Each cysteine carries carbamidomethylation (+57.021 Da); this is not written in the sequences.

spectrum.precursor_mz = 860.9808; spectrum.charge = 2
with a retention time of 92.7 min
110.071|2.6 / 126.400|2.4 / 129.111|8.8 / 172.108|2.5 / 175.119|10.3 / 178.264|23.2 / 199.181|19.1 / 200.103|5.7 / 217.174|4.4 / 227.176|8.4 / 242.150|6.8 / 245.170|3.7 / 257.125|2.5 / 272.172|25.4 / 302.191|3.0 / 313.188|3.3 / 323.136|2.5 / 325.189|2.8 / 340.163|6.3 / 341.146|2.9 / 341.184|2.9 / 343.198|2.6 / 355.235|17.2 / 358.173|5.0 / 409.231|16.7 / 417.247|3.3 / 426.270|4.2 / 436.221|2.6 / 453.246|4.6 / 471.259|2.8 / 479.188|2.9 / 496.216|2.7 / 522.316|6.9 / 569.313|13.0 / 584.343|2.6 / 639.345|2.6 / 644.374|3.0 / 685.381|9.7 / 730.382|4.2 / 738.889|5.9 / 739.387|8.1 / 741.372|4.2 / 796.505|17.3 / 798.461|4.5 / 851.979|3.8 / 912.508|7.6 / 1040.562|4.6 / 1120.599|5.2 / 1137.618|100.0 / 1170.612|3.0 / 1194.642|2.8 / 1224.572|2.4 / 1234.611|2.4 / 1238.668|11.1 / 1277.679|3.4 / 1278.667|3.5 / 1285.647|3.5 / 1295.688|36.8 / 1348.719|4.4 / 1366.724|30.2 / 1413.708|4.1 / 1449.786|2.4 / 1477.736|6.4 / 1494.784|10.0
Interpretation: LIQAGTPQNLYLHPR (high, 99%)
Calculated mass: 1719.9420 Da | Precursor error: +2.9 ppm | Share of listed intensity explained: 77% | Bonds covered: 13 of 14 | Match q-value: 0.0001 | Species: Rhizobium etli | Measured neutral mass: 1719.947 Da | Residues whose order the peaks leave open: none
What each peak is:
110.071|2.6 [imm H] / 126.400|2.4 [none] / 129.111|8.8 [none] / 172.108|2.5 [internal QA-CO] / 175.119|10.3 [y1] / 178.264|23.2 [none] / 199.181|19.1 [a2] / 200.103|5.7 [internal QA] / 217.174|4.4 [none] / 227.176|8.4 [b2] / 242.150|6.8 [internal IQ] / 245.170|3.7 [none] / 257.125|2.5 [internal QAG] / 272.172|25.4 [y2] / 302.191|3.0 [none] / 313.188|3.3 [internal IQA] / 323.136|2.5 [none] / 325.189|2.8 [none] / 340.163|6.3 [internal PQN] / 341.146|2.9 [none] / 341.184|2.9 [none] / 343.198|2.6 [none] / 355.235|17.2 [b3] / 358.173|5.0 [internal QAGT] / 409.231|16.7 [y3] / 417.247|3.3 [none] / 426.270|4.2 [b4] / 436.221|2.6 [none] / 453.246|4.6 [internal PQNL] / 471.259|2.8 [none] / 479.188|2.9 [none] / 496.216|2.7 [none] / 522.316|6.9 [y4] / 569.313|13.0 [y9²⁺] / 584.343|2.6 [b6] / 639.345|2.6 [y11-H2O²⁺] / 644.374|3.0 [none] / 685.381|9.7 [y5] / 730.382|4.2 [none] / 738.889|5.9 [y13-H2O²⁺] / 739.387|8.1 [y13-NH3²⁺] / 741.372|4.2 [none] / 796.505|17.3 [none] / 798.461|4.5 [y6] / 851.979|3.8 [precursor-H2O²⁺] / 912.508|7.6 [y7] / 1040.562|4.6 [y8] / 1120.599|5.2 [y9-NH3] / 1137.618|100.0 [y9] / 1170.612|3.0 [none] / 1194.642|2.8 [none] / 1224.572|2.4 [none] / 1234.611|2.4 [none] / 1238.668|11.1 [y10] / 1277.679|3.4 [y11-H2O] / 1278.667|3.5 [y11-NH3] / 1285.647|3.5 [none] / 1295.688|36.8 [y11] / 1348.719|4.4 [y12-H2O] / 1366.724|30.2 [y12] / 1413.708|4.1 [none] / 1449.786|2.4 [b13] / 1477.736|6.4 [none] / 1494.784|10.0 [y13]

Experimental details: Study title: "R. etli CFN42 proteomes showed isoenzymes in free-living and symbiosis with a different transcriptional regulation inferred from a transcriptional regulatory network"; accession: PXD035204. Taxonomy: Rhizobium etli CFN 42. Experimental condition: strain: CFN42; material: free-living cells; setting: free-living culture; time: 6 h growth; medium: minimal medium with ammonium chloride and succinate. Cleavage enzyme: trypsin. Data were collected with HCD fragmentation on LTQ.